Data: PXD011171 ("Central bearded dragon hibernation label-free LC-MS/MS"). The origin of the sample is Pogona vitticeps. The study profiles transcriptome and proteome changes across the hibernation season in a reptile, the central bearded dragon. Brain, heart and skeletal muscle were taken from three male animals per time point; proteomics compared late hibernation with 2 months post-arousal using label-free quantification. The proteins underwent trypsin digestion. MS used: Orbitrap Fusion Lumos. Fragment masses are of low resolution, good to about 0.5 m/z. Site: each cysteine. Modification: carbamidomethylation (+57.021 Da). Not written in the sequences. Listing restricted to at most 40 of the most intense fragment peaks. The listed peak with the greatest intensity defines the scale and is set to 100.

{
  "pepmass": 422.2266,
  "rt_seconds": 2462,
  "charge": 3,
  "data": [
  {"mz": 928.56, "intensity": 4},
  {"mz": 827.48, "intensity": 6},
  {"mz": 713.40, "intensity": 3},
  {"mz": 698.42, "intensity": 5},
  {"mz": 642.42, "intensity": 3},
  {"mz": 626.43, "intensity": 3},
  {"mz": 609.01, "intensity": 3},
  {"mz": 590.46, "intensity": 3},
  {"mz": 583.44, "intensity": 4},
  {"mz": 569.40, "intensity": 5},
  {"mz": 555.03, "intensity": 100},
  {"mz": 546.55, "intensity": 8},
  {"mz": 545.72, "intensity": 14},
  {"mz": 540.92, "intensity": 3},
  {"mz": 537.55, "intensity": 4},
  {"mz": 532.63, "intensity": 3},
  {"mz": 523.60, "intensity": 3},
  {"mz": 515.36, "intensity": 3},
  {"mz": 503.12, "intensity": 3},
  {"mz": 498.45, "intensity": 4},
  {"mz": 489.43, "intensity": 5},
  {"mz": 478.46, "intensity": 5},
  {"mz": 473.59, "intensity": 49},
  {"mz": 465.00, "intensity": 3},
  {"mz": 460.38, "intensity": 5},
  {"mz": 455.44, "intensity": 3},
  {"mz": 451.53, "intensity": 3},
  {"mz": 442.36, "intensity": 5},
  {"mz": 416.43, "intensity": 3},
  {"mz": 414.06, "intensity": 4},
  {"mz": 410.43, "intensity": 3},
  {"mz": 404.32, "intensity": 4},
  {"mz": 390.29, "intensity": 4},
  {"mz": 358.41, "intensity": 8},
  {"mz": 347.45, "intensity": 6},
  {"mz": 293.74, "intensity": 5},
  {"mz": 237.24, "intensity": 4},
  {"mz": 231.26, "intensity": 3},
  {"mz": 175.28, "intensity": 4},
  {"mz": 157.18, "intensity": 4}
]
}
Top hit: GVYTEEALRAR
Est. probability: 0.99
Next best: -
Calculated monoisotopic mass: 1263.6571 Da
Error: +0.6 ppm
Intensity explained: 58%
Bond coverage: 6 of 10
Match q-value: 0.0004
Organism: Pogona vitticeps
Neutral mass: 1263.658 Da
Assigned peaks: 175.28 y1 | 293.74 y5^2 | 358.41 y6^2 | 473.59 y8^2 | 515.36 y4 | 545.72 b10^2 or y9-18^2 | 555.03 y9^2